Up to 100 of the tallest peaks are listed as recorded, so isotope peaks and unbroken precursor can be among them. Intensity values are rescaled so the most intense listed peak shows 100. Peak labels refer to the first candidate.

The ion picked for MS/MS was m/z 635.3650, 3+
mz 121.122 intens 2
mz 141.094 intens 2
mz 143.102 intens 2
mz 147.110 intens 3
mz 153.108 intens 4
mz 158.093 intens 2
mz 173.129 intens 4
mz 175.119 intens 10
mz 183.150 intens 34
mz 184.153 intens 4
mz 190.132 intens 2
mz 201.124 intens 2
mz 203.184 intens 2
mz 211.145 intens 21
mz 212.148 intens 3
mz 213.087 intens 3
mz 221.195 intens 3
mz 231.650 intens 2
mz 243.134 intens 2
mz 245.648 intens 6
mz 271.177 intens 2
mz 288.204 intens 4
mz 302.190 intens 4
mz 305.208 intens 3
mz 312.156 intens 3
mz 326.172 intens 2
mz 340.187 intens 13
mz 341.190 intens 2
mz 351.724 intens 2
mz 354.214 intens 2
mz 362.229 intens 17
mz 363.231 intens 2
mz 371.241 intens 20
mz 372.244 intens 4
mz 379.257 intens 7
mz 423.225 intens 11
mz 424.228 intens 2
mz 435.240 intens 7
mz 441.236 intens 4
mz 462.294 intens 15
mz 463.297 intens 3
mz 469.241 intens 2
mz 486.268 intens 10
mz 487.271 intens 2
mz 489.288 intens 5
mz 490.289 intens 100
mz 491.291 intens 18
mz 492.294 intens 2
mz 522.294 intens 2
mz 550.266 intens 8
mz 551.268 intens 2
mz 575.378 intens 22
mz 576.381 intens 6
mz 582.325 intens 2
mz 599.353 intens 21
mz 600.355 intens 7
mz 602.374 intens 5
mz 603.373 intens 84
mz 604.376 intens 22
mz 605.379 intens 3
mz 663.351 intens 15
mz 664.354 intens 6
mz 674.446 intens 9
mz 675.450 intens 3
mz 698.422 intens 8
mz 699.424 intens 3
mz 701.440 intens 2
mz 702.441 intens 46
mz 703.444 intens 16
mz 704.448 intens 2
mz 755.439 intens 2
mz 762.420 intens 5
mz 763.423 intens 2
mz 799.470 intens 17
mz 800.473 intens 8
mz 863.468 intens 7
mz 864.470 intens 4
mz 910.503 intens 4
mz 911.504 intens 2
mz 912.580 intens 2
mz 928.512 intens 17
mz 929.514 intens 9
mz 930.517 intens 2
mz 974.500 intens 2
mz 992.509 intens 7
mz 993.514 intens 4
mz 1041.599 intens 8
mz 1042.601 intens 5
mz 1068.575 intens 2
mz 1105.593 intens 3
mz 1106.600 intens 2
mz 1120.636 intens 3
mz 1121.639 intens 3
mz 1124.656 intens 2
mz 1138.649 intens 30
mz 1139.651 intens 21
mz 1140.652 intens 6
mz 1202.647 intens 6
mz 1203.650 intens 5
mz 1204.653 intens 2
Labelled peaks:
- y1, 175.119
- y2, 288.204
- y3, 435.240
- y4, 550.266
- y5, 663.351
- y6, 762.420
- y7, 863.468
- y8, 992.509
- y9, 1105.593
- y10, 1202.647
- b2, 490.289
- b3, 603.373
- b4, 702.441
- b6, 912.580
- y1-NH3, 158.093
- y2-NH3, 271.177
- y3-CH4SO, 371.241
- y4-CH4SO, 486.268
- y5-CH4SO, 599.353
- y6-CH4SO, 698.422
- y7-CH4SO, 799.470
- y8-CH4SO, 928.512
- y8-H2O, 974.500
- y9-CH4SO, 1041.599
- y10-CH4SO, 1138.649
- b8-H2O, 1124.656
- a2, 462.294
- a3, 575.378
- int(TV-CO), 173.129
- int(PL-CO), 183.150
- int(TV), 201.124
- int(PL), 211.145
- int(LE), 243.134
- int(PLE), 340.187
- int(PLET), 441.236
- tag reporter, 121.122
- int(PL-CO) 13C, 184.153
- int(PL) 13C, 212.148
- int(PLE) 13C, 341.190
- y3-CH4SO 13C, 372.244
- a2 13C, 463.297
- y4-CH4SO 13C, 487.271
- b2 13C, 491.291
- b2 13C2, 492.294
- y4 13C, 551.268
- a3 13C, 576.381
- y5-CH4SO 13C, 600.355
- b3 13C, 604.376
- b3 13C2, 605.379
- y5 13C, 664.354
- y6-CH4SO 13C, 699.424
- b4 13C, 703.444
- b4 13C2, 704.448
- y6 13C, 763.423
- y7-CH4SO 13C, 800.473
- y7 13C, 864.470
- y8-CH4SO 13C, 929.514
- y8-CH4SO 13C2, 930.517
- y8 13C, 993.514
- y9-CH4SO 13C, 1042.601
- y9 13C, 1106.600
- y10-CH4SO 13C, 1139.651
- y10-CH4SO 13C2, 1140.652
- y10 13C, 1203.650
- y10 13C2, 1204.653
Leading candidate: [iTRAQ8plex]-GQLVPLETVLDM[Oxidation]LR (99%)
Modifications: an iTRAQ 8-plex tag on the N-terminus and oxidation on M12; Calculated mass: 1903.0755 Da; Precursor error: -1.2 ppm; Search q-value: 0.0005; Measured neutral mass: 1903.073 Da; Residues the ladder does not order: G1-Q2

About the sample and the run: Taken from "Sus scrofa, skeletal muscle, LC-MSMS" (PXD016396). This sample is of Sus scrofa domesticus origin. The sample: run type: fraction series; strain: Duroc x Landrace x Large White crossbred; material: longissimus dorsi skeletal muscle; multiplexed diets: control (1.31% lysine), lysine deficiency (0.83% lysine), lysine rescue, pooled reference; fraction: 10. Digestion protease: trypsin. Tandem mass spectra were obtained on Orbitrap Fusion by means of HCD fragmentation.